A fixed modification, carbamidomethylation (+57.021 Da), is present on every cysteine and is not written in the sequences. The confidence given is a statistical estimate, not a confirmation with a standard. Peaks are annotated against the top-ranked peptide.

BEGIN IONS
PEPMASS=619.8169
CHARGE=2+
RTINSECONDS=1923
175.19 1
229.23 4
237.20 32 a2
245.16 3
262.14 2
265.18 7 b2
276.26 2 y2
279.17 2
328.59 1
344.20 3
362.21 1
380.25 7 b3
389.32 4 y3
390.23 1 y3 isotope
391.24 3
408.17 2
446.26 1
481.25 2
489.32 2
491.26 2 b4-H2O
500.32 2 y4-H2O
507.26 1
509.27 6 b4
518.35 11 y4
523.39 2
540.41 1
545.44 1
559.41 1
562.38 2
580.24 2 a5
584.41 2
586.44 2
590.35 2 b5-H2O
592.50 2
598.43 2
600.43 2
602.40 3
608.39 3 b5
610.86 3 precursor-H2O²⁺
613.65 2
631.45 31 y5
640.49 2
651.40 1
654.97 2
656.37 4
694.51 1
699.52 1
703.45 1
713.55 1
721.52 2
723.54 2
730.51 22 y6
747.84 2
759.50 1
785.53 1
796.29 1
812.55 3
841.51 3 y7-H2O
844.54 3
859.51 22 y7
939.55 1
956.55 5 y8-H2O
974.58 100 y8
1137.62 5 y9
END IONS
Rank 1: TYDEVLEITR
Posterior probability: 99%
Molecular formula: C54H87N13O20
Calculated mass: 1237.6190 Da
Mass error: +0.2 ppm
Explained intensity: 77%
Bonds covered: 8 of 9
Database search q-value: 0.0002
Observed mass: 1237.619 Da
Order not shown by the fragments: T9-R10

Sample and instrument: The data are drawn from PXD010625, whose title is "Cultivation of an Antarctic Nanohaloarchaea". Experimental condition: run type: fraction series; organism: Candidatus Nanohaloarchaeum antarcticus with Halorubrum lacusprofundi (enrichment co-culture); material: cells (whole cell protein extract); extract: SDS-PAGE gel slice, in-gel trypsin digest; fraction: gel slice below 52 kDa. Digestion of the proteins employed trypsin. Instrument used: Orbitrap Fusion Lumos. Fragment m/z values are accurate only to about 0.5.